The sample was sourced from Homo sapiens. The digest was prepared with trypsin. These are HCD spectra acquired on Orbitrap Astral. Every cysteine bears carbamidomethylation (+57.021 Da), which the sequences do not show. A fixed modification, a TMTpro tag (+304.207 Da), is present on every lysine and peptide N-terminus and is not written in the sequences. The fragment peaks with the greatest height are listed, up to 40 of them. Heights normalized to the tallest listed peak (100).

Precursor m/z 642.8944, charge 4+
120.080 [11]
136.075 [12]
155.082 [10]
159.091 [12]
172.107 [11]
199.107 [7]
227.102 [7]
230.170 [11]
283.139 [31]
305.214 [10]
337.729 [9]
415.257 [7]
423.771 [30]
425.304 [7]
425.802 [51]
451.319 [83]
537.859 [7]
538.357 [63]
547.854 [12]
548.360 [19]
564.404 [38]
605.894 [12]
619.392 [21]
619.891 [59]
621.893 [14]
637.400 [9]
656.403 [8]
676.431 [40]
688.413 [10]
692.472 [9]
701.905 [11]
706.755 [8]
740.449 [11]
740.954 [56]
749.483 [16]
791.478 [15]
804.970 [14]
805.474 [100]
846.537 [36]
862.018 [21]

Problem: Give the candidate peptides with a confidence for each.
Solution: LKPQYLEELPGQLK
Est. probability: 99%

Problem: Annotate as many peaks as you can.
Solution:
b8(2+) 805.474
y1 451.319
b4(2+) 538.357
b5(2+) 619.891
b7(2+) 740.954
b2(2+) 425.802
b6(2+) 676.431
y2 564.404
y5 846.537
int PGQ 283.139
y5(2+) 423.771
b9(2+) 862.018
y4 749.483
imm(Y) 136.075
int PG 155.082
intact tag 305.214
y5-17(2+) 415.257

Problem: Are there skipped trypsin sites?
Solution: Missed sites: 0.

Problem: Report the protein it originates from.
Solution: Glutathione S-transferase Mu 3 (GSTM3, P21266), residues 127 to 140.